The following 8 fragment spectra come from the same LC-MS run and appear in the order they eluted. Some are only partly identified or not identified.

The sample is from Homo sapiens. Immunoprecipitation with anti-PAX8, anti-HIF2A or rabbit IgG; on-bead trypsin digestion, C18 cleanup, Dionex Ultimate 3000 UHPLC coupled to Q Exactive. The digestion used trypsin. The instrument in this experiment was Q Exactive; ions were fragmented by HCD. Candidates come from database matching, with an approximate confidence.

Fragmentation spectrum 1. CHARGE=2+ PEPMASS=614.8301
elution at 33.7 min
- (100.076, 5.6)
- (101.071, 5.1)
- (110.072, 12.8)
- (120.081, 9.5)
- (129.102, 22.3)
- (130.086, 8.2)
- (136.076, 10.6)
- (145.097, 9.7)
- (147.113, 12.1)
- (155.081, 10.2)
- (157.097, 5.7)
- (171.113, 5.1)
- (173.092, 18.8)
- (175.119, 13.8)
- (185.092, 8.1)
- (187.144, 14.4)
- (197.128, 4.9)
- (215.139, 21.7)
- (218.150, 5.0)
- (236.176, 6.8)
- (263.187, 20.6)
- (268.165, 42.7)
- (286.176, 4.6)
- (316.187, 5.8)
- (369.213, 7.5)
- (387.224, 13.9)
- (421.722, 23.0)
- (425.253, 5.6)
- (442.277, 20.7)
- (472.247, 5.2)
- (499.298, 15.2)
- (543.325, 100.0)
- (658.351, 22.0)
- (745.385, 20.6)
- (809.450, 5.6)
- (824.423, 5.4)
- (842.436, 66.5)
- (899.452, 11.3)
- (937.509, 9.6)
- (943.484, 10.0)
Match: ATLTPSN(+0.98)TPLGR (very high)
Labelled peaks: 145.10 (a2) | 155.08 (b2-H2O) | 157.10 (internal PS-CO) | 171.11 (internal LG) | 173.09 (b2) | 175.12 (y1) | 185.09 (internal PS) | 187.14 (internal TL-CO) | 197.13 (internal TL-H2O) | 215.14 (internal TL) | 268.17 (b3-H2O) | 286.18 (b3) | 316.19 (internal TLT) | 369.21 (b4-H2O) | 387.22 (b4) | 421.72 (y8++) | 425.25 (y4-NH3) | 442.28 (y4) | 472.25 (y9++) | 543.33 (y5) | 658.35 (y6) | 745.39 (y7) | 824.42 (y8-H2O) | 842.44 (y8) | 943.48 (y9)

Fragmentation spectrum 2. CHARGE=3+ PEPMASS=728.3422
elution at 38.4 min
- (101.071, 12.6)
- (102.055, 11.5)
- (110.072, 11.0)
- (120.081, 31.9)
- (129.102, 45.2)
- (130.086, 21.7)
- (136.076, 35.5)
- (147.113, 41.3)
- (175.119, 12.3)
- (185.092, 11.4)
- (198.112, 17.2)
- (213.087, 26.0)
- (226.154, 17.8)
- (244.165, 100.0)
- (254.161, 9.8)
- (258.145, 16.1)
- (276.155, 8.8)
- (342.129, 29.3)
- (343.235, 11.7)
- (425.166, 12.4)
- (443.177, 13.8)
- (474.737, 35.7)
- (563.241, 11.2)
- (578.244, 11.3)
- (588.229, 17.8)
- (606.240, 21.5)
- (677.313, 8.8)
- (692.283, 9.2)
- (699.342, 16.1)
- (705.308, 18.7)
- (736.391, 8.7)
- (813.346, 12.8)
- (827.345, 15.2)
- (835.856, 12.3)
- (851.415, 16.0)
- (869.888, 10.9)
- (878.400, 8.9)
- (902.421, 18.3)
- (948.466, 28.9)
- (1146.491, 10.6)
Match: HESGASIK(+114.03)IDEPLEGSEDR (very low)
Labelled peaks: 102.06 (immonium E) | 110.07 (immonium H) | 175.12 (y1) | 563.24 (y5) | 692.28 (y6) | 851.42 (y14++) | 902.42 (y8) | 1146.49 (y10)

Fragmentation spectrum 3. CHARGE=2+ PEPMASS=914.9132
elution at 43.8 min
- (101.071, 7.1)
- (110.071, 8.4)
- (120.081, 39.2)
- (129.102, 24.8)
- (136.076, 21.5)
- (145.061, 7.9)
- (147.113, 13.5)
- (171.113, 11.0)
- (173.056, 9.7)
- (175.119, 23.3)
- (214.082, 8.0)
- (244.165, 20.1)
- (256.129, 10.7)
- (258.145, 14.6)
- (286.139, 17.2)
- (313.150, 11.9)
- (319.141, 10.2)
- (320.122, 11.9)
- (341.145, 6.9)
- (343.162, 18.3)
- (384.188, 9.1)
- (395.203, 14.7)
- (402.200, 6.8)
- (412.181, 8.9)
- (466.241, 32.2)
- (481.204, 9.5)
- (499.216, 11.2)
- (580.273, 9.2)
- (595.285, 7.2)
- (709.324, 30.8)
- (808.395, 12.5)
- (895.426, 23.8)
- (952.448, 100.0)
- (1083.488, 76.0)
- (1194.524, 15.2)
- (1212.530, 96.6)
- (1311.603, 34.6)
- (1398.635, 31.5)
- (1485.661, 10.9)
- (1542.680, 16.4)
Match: DGLGSSVEMGSVNEAGYR isolated at M+1 (very high)
Labelled peaks: 136.08 (immonium Y) | 145.06 (a2) | 171.11 (internal GL) | 173.06 (b2) | 175.12 (y1) | 258.15 (a3) | 286.14 (b3) | 343.16 (b4) | 395.20 (y3) | 412.18 (b5-H2O) | 466.24 (y4) | 499.22 (b6-H2O) | 595.29 (y5) | 709.32 (y6) | 808.40 (y7) | 895.43 (y8) | 952.45 (y9) | 1083.49 (y10) | 1194.52 (y11-H2O) | 1212.53 (y11) | 1311.60 (y12) | 1398.64 (y13) | 1485.66 (y14) | 1542.68 (y15)

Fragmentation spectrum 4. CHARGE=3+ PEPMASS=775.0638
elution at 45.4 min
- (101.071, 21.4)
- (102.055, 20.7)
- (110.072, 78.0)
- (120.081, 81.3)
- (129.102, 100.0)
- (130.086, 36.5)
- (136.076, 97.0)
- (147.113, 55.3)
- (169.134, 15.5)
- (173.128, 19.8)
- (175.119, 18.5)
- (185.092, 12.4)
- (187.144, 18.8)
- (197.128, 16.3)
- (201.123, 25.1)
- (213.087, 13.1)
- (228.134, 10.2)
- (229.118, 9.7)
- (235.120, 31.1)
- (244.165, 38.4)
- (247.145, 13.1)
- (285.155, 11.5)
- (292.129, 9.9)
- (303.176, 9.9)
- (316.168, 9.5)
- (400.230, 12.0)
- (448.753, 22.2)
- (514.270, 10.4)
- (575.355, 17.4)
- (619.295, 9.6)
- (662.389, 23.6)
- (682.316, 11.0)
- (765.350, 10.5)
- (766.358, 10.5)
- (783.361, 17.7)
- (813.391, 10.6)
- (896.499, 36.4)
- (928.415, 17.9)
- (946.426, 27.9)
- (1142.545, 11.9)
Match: N(+0.98)LSTHQTYPVVADPHSPFAIK (high)
Labelled peaks: 101.07 (immonium Q) | 110.07 (immonium H) | 120.08 (immonium F) | 129.10 (y1-H2O) | 130.09 (y1-NH3) | 136.08 (immonium Y) | 147.11 (y1) | 169.13 (internal PV-CO) | 185.09 (internal SP) | 197.13 (internal PV) | 201.12 (a2) | 213.09 (internal DP) | 229.12 (b2) | 235.12 (internal PH) | 316.17 (internal PFA) | 400.23 (y7++) | 448.75 (y8++) | 575.36 (y5) | 662.39 (y6) | 682.32 (b6) | 765.35 (b7-H2O) | 783.36 (b7) | 896.50 (y8) | 928.42 (b8-H2O) | 946.43 (b8) | 1142.55 (b10)

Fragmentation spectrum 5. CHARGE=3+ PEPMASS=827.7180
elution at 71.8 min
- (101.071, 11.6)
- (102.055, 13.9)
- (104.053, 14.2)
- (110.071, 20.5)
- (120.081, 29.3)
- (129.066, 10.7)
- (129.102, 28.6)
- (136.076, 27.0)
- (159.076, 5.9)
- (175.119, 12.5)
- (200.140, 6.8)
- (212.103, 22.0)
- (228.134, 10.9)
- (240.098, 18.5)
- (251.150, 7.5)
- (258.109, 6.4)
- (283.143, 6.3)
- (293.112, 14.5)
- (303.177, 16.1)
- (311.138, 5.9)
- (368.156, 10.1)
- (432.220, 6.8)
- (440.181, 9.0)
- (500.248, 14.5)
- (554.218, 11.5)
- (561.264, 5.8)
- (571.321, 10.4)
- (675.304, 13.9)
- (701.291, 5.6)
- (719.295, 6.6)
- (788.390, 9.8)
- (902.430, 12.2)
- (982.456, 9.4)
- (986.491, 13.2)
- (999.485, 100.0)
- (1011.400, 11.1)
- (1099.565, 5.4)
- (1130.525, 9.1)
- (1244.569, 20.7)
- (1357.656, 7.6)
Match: EQQN(+0.98)AFYEILNMPNLNEEQR (high)
Labelled peaks: 101.07 (immonium Q) | 102.06 (a1) | 104.05 (immonium M) | 120.08 (immonium F) | 136.08 (immonium Y) | 175.12 (y1) | 200.14 (internal LN-CO) | 212.10 (internal PN) | 228.13 (internal LN) | 240.10 (b2-H2O) | 258.11 (b2) | 283.14 (internal FY-CO) | 293.11 (internal YE) | 303.18 (y2) | 311.14 (internal FY) | 368.16 (b3-H2O) | 432.22 (y3) | 440.18 (internal FYE) | 500.25 (y8++) | 554.22 (b5-H2O) | 561.26 (y4) | 675.30 (y5) | 701.29 (b6-H2O) | 719.30 (b6) | 788.39 (y6) | 902.43 (y7) | 982.46 (y8-NH3) | 999.49 (y8) | 1011.40 (b8) | 1130.53 (y9) | 1244.57 (y10) | 1357.66 (y11)

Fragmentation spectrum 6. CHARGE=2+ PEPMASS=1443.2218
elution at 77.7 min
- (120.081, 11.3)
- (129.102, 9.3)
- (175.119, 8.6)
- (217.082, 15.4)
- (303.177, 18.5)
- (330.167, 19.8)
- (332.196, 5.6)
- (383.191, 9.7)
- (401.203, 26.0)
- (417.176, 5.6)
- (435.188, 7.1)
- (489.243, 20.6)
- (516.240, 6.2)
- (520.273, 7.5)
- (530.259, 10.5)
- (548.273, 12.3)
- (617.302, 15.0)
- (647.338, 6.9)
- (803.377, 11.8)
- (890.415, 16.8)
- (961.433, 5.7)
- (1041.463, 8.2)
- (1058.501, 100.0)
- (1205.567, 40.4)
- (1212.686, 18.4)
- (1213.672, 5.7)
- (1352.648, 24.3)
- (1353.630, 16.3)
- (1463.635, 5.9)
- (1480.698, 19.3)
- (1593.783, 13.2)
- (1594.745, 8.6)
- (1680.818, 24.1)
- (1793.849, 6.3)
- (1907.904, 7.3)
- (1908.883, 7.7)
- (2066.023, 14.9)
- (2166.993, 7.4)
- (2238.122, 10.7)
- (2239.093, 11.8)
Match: SEIAFVATGTNLSLQFFPASWQGEQR isolated at M+1 (very high)
Labelled peaks: 120.08 (immonium F) | 175.12 (y1) | 217.08 (b2) | 303.18 (y2) | 330.17 (b3) | 332.20 (internal IAF) | 383.19 (b4-H2O) | 401.20 (b4) | 489.24 (y4) | 520.27 (a5) | 530.26 (b5-H2O) | 548.27 (b5) | 617.30 (y5) | 647.34 (b6) | 803.38 (y6) | 890.42 (y7) | 1041.46 (y9-NH3) | 1058.50 (y9) | 1205.57 (y10) | 1352.65 (y11) | 1480.70 (y12) | 1593.78 (y13) | 1680.82 (y14) | 2066.02 (y18) | 2238.12 (y20)

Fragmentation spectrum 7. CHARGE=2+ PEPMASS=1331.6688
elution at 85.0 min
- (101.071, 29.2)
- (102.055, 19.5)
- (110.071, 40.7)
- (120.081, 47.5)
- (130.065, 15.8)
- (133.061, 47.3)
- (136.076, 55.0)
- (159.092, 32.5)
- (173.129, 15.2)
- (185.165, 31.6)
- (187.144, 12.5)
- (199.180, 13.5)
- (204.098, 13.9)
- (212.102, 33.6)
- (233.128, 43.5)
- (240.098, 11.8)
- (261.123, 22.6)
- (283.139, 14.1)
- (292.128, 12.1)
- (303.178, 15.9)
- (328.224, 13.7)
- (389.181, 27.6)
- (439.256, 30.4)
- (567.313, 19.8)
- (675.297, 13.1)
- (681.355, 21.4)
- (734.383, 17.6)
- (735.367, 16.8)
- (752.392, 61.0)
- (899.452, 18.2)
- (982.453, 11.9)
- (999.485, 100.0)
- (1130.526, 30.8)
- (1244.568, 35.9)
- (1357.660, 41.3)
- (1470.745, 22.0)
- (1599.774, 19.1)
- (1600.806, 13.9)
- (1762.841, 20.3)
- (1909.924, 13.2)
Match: FQGKTVTIWEIINSEYFTAEQR isolated at M+2 (moderate) or FQ(+0.98)GKTVTIWEIINSEYFTAEQR isolated at M+1 (very low)
Either deamidation, or the instrument picked a heavier isotope.
Labelled peaks under the best match: 101.07 (immonium Q) | 102.06 (immonium E) | 120.08 (immonium F) | 136.08 (immonium Y) | 159.09 (immonium W) | 303.18 (y2) | 1130.53 (y9) | 1244.57 (y10) | 1357.66 (y11) | 1470.75 (y12) | 1599.77 (y13)

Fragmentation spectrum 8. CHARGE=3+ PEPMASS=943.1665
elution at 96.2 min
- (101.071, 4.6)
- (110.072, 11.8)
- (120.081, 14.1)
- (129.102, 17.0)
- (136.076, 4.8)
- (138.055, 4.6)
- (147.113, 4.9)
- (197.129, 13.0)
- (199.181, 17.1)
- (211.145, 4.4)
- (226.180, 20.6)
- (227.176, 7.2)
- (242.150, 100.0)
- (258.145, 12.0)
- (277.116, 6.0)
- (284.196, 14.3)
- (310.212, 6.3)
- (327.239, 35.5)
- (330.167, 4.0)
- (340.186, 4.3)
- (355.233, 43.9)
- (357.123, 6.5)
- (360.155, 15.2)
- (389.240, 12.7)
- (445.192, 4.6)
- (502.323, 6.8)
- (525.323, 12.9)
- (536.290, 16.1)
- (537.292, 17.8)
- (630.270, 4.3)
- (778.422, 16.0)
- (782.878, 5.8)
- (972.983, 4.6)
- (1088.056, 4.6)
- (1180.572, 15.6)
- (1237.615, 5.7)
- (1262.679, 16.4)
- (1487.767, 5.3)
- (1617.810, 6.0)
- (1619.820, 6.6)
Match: AGLLIGQTEVDIMSHATQAIFEILEK (high)
Labelled peaks: 101.07 (a2) | 110.07 (immonium H) | 120.08 (immonium F) | 129.10 (y1-H2O) | 147.11 (y1) | 199.18 (internal LL-CO) | 227.18 (internal LL) | 242.15 (b3) | 258.15 (y2-H2O) | 277.12 (internal FE) | 284.20 (internal GLL) | 327.24 (a4) | 330.17 (internal TEV) | 355.23 (b4) | 360.16 (internal DIM) | 389.24 (y3) | 445.19 (internal TEVD) | 502.32 (y4) | 537.29 (y9-NH3++) | 778.42 (y6) | 1088.06 (y19++) | 1180.57 (y21++) | 1262.68 (y11) | 1617.81 (y14) | 1619.82 (b16-NH3)